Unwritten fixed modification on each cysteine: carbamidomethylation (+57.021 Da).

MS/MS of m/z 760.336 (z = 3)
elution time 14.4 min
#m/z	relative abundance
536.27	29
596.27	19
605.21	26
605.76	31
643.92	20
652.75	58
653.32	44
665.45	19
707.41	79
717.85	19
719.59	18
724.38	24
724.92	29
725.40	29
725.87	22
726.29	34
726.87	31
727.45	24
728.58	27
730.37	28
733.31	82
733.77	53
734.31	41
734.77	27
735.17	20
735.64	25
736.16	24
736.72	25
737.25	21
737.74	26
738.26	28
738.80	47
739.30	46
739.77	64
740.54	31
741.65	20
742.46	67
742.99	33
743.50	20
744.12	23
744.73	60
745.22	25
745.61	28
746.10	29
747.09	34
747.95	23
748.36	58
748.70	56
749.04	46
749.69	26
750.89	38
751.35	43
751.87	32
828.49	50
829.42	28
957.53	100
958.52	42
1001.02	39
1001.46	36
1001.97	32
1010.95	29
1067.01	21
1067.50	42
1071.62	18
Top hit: M[+15.9949]ISDVDDDESGTIGYEEFLK, possible
Neutral mass: 2277.986 Da
Peak labels: 536.27 (y4) | 665.45 (y5) | 828.49 (y6) | 744.73 (y13++) | 726.29 (b14++) | 829.42 (y6 M+1)

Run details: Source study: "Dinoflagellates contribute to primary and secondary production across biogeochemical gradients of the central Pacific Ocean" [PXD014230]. Filters extracted with SDS detergent method; 2 µg peptides injected on Dionex RSLCnano with online 2D active modulation, Orbitrap Fusion, MS1 380-1580 m/z at 240K resolution, data-dependent MS2. Sample conditions: organism: marine plankton community; material: particulate biomass on filter; setting: 600 m depth; station: 5. Proteins were cut into peptides with trypsin. Instrument of acquisition: Orbitrap Fusion. Expect fragment mass errors of up to 0.5 m/z.